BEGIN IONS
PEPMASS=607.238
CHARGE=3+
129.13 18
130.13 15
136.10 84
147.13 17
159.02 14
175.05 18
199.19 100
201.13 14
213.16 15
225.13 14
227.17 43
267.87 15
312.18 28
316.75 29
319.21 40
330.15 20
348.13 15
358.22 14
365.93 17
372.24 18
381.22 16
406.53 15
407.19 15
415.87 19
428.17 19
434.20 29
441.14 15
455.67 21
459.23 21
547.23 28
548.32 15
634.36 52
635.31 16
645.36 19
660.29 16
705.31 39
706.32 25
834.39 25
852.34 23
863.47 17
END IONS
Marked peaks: 175.05 is y1+, 319.21 is y3+, 372.24 is b5++, 407.19 is b3-H3PO4+, 434.20 is y4+, 547.23 is y5+, 634.36 is y6+, 635.31 is y6+ iso1, 705.31 is y7+, 863.47 is y9+
Rank 1: S[+79.9663]RT[+79.9663]AS[+79.9663]LTSAASIDGSR (0.40) / S[+79.9663]RTAS[+79.9663]LT[+79.9663]SAASIDGSR (0.10) / SRT[+79.9663]AS[+79.9663]LT[+79.9663]SAASIDGSR (0.10) / S[+79.9663]RT[+79.9663]ASLT[+79.9663]SAASIDGSR (0.10)
Precursor neutral mass: 1818.692 Da

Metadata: The biological material was derived from Mus musculus. Note that the instrument was Orbitrap Fusion Lumos. Fragment tolerance: 0.5 m/z.